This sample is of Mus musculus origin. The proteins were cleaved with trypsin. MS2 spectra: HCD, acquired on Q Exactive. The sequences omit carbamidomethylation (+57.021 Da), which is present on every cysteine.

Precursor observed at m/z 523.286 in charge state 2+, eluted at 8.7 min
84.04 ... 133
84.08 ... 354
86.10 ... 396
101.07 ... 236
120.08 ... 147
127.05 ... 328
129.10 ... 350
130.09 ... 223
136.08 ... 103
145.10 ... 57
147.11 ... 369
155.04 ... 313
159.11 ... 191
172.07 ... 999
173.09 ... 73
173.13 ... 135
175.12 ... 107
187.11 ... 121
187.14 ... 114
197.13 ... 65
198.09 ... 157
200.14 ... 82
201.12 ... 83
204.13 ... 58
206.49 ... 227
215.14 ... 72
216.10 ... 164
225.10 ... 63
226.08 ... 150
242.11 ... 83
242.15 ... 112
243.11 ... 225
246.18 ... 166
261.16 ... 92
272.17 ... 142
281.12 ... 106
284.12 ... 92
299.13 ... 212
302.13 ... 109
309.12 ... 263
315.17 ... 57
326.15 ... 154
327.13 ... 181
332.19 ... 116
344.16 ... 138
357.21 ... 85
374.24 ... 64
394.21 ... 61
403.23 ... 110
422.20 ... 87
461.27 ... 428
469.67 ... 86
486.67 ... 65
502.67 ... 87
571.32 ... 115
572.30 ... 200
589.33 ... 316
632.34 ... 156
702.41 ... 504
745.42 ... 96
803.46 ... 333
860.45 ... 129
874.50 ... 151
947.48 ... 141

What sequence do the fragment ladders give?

The precursor is at m/z 523.286, its charge is 2+, and its neutral mass is 1044.557 Da.

y series, reading in from the C-terminus, initial value water plus a proton (19.018):
y1 147.11: +128.09 = K
y2 246.18: +99.07 = V
y3 374.24: +128.06 = Q
y4 461.27: +87.03 = S
y5 589.33: +128.06 = Q
y6 702.41: +113.08 = L/I
y7 803.46: +101.05 = T
y8 874.50: +71.04 = A
MH+ exceeds the last y ion by 171.06, corresponding to tentatively G + N, order unknown

The b ions, taken from the N-terminus, build up from a proton (1.007):
b2 172.07: +171.06 = tentatively G + N, order unknown
b3 243.11: +71.04 = A
b4 344.16: +101.05 = T

The steps fix [gap 171.06]ATLQSQVK, where a mass stands for residues that they leave open. Read L as L or I.

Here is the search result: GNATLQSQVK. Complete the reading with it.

GN accounts for the 171.06 gap (calc. 171.064).
Its calculated mass is 1044.556 Da, and the precursor gives 1044.557.

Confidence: high
Fragment matches: b_2 (172.07), y_6 (702.41), y_4 (461.27), immonium L/I (86.10), y_1 (147.11), immonium K-NH3 (84.08), y_1-H2O (129.10), y_7 (803.46), y_5 (589.33), b_2-NH3 (155.04), immonium Q (101.07), b_3 (243.11), y_1-NH3 (130.09), y_5-NH3 (572.30), b_4-NH3 (327.13), y_2 (246.18), int(QS) (216.10), int(QS-H2O) (198.09), b_4-H2O (326.15), y_8 (874.50), b_3-NH3 (226.08), b_4 (344.16), immonium Q-NH3 (84.04), y_5-H2O (571.32), int(TL-CO) (187.14), int(LQ) (242.15), y_3-NH3 (357.21), int(AT) (173.09), int(TL) (215.14), int(TL-H2O) (197.13), y_3 (374.24), b_3-H2O (225.10), int(SQV) (315.17), int(AT-CO) (145.10)
Probably co-isolated: VSDLTQAANK, 2+, precursor 523.78. Ions: b_2 (187.11), y_2 (261.16), b_3 (302.13), y_3 (332.19), y_4 (403.23), y_6 (632.34), y_7 (745.42), y_8 (860.45), y_9 (947.48)